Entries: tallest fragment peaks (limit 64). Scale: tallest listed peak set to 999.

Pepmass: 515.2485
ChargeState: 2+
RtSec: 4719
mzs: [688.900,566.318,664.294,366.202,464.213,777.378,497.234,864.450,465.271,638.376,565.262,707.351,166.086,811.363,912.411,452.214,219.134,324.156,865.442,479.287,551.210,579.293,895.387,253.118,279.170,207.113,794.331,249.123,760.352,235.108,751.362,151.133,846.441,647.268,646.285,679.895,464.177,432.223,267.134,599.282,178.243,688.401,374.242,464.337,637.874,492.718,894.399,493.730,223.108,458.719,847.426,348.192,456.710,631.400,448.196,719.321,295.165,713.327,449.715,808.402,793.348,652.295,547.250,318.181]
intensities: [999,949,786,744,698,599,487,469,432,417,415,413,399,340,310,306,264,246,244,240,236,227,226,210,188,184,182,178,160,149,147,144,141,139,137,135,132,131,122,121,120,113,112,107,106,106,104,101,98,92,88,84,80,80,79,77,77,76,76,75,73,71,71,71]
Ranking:
1. SFDNSLFTV, confident, 98%
Formula: C47H68N10O16; Calculated monoisotopic mass: 1028.4815 Da
Identified fragments: a(2) at 207.113; y(2) at 219.134; b(2) at 235.108; y(3)-H2O at 348.192; y(3) at 366.202; b(4) at 464.177; y(4) at 479.287; b(5) at 551.210; y(5) at 566.318; b(6)-H2O at 646.285; b(6)-NH3 at 647.268; b(6) at 664.294; y(7)-H2O at 777.378; b(7)-H2O at 793.348; b(7)-NH3 at 794.331; b(7) at 811.363; b(8)-H2O at 894.399; b(8)-NH3 at 895.387; b(8) at 912.411
Likely co-fragmented peptide: FAVNFQTGF (2+, m/z 515.75): y(1) at 166.086; y(2) at 223.108; b(3) at 318.181; y(3) at 324.156; b(4) at 432.223; y(4) at 452.214; b(5) at 579.293; y(5) at 599.282; b(6) at 707.351; y(6) at 713.327; b(7) at 808.402

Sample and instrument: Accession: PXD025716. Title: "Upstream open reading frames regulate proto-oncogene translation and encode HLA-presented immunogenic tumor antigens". The specimen is from Homo sapiens. The sample: material: CD34-enriched hematopoietic progenitor cells from mobilized blood; clinical group: benign (no hematological malignancy); extract: HLA class I peptides (W6/32 immunoaffinity); method: nano-LC-MS/MS, Orbitrap Fusion Lumos, CID, positive. Enzyme: none (no digestion step). Peptide fragmentation: CID.